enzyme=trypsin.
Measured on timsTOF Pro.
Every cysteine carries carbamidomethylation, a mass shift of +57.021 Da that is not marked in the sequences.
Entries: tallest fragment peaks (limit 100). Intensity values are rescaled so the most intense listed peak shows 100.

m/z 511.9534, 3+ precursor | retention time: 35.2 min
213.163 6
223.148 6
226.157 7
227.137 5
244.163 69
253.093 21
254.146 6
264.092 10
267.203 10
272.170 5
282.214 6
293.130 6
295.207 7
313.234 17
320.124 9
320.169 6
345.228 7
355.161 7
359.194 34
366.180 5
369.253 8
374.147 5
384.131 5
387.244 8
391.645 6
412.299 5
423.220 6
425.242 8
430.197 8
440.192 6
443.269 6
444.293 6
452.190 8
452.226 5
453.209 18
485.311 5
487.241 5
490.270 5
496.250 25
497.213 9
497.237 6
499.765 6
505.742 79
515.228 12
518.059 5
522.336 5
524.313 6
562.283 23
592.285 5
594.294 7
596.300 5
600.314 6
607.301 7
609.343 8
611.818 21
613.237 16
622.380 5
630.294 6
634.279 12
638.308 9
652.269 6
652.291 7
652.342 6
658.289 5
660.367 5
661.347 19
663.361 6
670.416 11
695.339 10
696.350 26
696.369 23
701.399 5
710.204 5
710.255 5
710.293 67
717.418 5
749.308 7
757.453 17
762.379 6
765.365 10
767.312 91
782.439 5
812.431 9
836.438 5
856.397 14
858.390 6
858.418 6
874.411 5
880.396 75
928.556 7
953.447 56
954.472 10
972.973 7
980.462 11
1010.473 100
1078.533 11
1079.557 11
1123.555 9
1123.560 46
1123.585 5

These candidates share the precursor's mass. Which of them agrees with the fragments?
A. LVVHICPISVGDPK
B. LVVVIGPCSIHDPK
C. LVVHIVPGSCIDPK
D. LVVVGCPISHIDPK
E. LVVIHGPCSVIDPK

Candidate B. Counting the matched b and y ions gives 5 for A, 14 for B, 5 for C, 9 for D and 5 for E.

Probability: 0.99
Explained peaks: 213.163 [b2+], 226.157 [y2-H2O+], 227.137 [y2-NH3+], 244.163 [y2+], 359.194 [y3+], 366.180 [internal-IHD], 369.253 [internal-VVIG], 453.209 [internal-SIHD], 496.250 [y4+], 505.742 [y9++], 562.283 [y10++], 609.343 [y5+], 611.818 [y11++], 652.342 [y12-H2O++], 661.347 [y12++], 696.369 [y6+], 710.293 [internal-PCSIHD], 856.397 [y7+], 953.447 [y8+], 1010.473 [y9+], 1123.555 [y10+]